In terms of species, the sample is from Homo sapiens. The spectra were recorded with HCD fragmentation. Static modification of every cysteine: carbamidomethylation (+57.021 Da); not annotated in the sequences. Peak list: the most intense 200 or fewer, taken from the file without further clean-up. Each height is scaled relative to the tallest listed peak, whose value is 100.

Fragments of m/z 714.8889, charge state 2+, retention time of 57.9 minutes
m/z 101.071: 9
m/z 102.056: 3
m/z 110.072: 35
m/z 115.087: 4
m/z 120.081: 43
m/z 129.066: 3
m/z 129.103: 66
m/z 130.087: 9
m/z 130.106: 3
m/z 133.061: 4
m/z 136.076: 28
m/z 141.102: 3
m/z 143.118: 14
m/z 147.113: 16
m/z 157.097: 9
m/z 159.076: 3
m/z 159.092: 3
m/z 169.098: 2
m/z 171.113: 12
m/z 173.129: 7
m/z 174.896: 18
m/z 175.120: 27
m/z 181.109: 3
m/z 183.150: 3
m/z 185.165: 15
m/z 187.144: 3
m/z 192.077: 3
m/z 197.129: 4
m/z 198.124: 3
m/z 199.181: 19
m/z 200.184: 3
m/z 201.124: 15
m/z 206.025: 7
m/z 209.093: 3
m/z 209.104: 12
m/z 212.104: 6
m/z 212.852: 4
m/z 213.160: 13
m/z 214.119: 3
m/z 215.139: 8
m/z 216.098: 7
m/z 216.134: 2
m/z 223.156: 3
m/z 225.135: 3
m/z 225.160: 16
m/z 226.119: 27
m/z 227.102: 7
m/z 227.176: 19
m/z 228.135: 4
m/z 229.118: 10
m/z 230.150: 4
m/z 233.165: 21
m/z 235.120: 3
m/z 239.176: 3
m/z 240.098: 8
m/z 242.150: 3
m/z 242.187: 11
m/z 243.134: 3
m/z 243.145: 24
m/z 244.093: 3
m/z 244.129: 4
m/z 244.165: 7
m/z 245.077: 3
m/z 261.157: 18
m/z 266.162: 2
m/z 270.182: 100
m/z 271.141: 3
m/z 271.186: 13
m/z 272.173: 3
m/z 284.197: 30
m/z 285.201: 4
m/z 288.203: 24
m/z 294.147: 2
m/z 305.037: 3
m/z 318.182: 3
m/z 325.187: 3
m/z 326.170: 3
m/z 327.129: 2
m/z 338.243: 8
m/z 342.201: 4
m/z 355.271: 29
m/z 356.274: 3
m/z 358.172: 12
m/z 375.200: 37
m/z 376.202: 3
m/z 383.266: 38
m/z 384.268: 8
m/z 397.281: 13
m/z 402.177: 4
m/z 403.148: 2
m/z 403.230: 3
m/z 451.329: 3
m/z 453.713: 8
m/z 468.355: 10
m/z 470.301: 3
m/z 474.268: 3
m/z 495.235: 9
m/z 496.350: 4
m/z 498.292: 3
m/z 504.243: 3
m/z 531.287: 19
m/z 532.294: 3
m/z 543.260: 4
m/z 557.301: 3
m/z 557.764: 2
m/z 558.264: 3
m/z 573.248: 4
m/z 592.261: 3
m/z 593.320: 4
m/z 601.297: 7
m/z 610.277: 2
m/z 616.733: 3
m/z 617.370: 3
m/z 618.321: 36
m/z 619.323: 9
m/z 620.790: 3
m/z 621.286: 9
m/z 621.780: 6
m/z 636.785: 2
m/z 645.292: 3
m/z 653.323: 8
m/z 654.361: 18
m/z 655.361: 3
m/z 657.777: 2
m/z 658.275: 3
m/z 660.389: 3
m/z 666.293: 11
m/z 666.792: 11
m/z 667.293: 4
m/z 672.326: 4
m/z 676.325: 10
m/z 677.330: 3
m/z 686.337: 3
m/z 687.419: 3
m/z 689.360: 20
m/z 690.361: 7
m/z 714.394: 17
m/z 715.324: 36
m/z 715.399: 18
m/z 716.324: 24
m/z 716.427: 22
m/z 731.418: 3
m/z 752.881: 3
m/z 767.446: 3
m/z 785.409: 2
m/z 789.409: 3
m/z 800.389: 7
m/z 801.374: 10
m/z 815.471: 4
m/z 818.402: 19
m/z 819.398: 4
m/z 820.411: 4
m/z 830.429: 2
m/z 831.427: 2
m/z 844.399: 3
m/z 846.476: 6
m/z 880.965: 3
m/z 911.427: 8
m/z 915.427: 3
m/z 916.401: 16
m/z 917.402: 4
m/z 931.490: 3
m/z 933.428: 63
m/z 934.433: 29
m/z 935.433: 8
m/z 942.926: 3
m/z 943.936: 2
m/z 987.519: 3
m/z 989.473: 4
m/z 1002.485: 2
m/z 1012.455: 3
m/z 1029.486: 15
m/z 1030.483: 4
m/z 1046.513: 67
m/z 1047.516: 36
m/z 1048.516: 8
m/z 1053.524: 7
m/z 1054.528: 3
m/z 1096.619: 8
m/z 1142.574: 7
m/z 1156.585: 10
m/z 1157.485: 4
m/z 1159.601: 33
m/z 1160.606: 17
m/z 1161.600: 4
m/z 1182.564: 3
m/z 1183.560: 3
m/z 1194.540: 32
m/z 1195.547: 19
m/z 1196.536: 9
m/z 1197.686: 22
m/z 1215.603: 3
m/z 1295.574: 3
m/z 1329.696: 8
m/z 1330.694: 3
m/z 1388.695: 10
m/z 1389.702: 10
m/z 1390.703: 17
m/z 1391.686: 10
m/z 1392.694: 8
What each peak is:
b3: 270.18
y10: 1046.51
a2: 129.10
y9: 933.43
b4: 383.27
y3: 375.20
y6: 618.32
y10 isotope: 1047.52
y11: 1159.60
int. GIL: 284.20
a4: 355.27
y9 isotope: 934.43
y2-18: 243.15
y7: 689.36
y5: 531.29
y8: 818.40
int. IL: 227.18
int. IL-28: 199.18
y2: 261.16
y11 isotope: 1160.61
y9-17: 916.40
int. LD-28: 201.12
y10-17: 1029.49
int. GI-28: 143.12
int. GILL: 397.28
b3 isotope: 271.19
y3-17: 358.17
int. GI: 171.11
a3: 242.19
int. LD: 229.12
y8-17: 801.37
a5: 468.36
b2: 157.10
y6 isotope: 619.32
y9 2nd isotope: 935.43
y10 2nd isotope: 1048.52
y13: 1329.70
b4 isotope: 384.27
y7 isotope: 690.36
y6-17: 601.30
y8-18: 800.39
int. ASG: 216.10
y11-17: 1142.57
y11 2nd isotope: 1161.60
y7-17: 672.33
int. LLD: 342.20
y10-17 isotope: 1030.48
y8 isotope: 819.40
y1: 133.06
b5: 496.35
int. GIL isotope: 285.20
y2-17: 244.13
y9-17 isotope: 917.40
int. VN: 214.12
a4 isotope: 356.27
immonium E: 102.06
a2 isotope: 130.11
int. AS: 159.08
int. DE: 245.08
y4: 474.27
y3 isotope: 376.20
y13 isotope: 1330.69
int. GVN: 271.14
int. IL-28 isotope: 200.18
y5 isotope: 532.29
int. DEAS: 403.15
Proposed peptides:
* VGILLDEASGVNKN 99%
PTMs: none; Molecular formula: C61H105N17O22; Calculated monoisotopic mass: 1427.7620 Da; Precursor mass error: +0.9 ppm; Protein match: Exosome complex component 10 (EXOSC10, Q01780); Location: 124-137; Taxon: Homo sapiens